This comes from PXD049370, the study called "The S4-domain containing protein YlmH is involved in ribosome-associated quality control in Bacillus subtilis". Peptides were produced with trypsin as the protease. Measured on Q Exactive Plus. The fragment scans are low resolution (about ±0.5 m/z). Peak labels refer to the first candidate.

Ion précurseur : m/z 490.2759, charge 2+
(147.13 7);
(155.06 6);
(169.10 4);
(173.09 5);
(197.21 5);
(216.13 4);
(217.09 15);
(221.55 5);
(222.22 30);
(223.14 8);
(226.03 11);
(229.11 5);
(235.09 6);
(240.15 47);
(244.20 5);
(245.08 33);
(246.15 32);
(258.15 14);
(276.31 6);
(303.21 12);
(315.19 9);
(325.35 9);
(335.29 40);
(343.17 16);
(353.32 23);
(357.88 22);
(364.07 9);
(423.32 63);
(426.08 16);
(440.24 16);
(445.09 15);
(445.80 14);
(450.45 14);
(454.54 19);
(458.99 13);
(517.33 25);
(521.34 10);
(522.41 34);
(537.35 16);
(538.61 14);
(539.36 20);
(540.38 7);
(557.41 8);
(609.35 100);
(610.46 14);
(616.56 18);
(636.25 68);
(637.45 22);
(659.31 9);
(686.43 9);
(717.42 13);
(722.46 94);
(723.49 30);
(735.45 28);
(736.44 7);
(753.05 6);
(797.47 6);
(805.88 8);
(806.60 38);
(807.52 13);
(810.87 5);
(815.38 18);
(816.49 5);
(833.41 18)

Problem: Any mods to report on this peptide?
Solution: No, none.

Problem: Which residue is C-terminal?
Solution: K, that is, lysine.

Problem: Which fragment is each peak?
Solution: y1 +K (147.13), y2 +E (276.31), y3 +F (423.32), y4 +V (522.41), y5 +S (609.35), y6 +L (722.46), y7²⁺ +K (426.08), b2 +EK (258.15), b5 +LSV (557.41), b7 +FE (833.41), b2-H2O (240.15), b3-H2O (353.32), b4-H2O (440.24), b5-H2O (539.36), b6-H2O (686.43), b7-H2O (815.38), a3 (343.17), y5 13C (610.46), y6 13C (723.49)

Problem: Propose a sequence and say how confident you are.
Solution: EKLSVFEK
Confidence: near certain, 99%

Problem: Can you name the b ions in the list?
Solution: b2, b5 and b7.

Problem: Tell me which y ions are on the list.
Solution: y1, y2, y3, y4, y5, y6 and y7.

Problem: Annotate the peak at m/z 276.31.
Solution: Peak m/z 276.31 -> y2: the last 2 residues (EK), charge 1+.

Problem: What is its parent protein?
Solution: DNA topoisomerase 3 (topB, P96583), residues 678 to 685.